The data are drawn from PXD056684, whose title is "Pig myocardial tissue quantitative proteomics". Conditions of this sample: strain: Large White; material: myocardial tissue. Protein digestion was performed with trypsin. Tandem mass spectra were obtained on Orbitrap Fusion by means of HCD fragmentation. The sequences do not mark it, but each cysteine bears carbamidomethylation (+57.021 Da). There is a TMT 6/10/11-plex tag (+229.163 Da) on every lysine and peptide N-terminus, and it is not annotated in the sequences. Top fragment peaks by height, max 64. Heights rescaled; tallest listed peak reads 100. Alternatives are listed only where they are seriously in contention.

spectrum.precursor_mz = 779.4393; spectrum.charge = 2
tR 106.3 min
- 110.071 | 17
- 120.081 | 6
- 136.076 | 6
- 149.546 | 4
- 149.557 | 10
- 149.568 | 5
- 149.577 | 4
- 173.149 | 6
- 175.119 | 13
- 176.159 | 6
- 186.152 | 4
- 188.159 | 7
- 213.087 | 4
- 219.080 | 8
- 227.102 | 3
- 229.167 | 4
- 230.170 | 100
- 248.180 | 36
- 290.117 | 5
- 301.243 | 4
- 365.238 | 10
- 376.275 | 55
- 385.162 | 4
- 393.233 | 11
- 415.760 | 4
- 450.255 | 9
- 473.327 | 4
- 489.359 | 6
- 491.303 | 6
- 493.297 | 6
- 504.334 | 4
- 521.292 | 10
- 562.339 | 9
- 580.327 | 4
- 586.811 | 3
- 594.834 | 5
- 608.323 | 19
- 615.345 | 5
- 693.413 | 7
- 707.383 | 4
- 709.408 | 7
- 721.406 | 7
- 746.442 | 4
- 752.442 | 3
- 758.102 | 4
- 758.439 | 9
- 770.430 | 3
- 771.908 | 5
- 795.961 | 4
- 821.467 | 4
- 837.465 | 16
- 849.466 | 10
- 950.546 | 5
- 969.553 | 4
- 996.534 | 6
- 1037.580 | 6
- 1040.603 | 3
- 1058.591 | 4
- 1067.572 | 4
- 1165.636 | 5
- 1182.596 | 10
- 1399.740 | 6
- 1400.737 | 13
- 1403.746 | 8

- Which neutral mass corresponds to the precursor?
  1556.864 Da, from (m/z − 1.00728) × 2.

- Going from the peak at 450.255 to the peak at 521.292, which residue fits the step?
  Spacing 71.037 -> alanine (A), residue mass 71.037.

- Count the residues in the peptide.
  It has 11 residues.

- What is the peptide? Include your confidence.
  YGASIGAFADK (secure)

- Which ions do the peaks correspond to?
  y1+ = 376.275, y2+ = 491.303, y3+ = 562.339, y4+ = 709.408, y6+ = 837.465, y7+ = 950.546, y8+ = 1037.580, y10+ = 1165.636, b1+ = 393.233, b2+ = 450.255, b3+ = 521.292, b4+ = 608.323, b5+ = 721.406, b7+ = 849.466, b8+ = 996.534, b9+ = 1067.572, b10+ = 1182.596, a1+ = 365.238, a3+ = 493.297, a4+ = 580.327, a5+ = 693.413, a7+ = 821.467, precursor-H2O++ = 770.430, imm. F = 120.081, imm. Y = 136.076, whole tag = 230.170

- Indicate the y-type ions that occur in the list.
  y1, y2, y3, y4, y6, y7, y8 and y10.

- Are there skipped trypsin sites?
  Zero.

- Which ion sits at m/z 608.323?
  m/z 608.323 represents b4+, namely the first 4 residues (YGAS), charge 1+.

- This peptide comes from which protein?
  ATP synthase subunit b (A0A4X1TA12), residues 154 to 164 (shared; other genes: 4).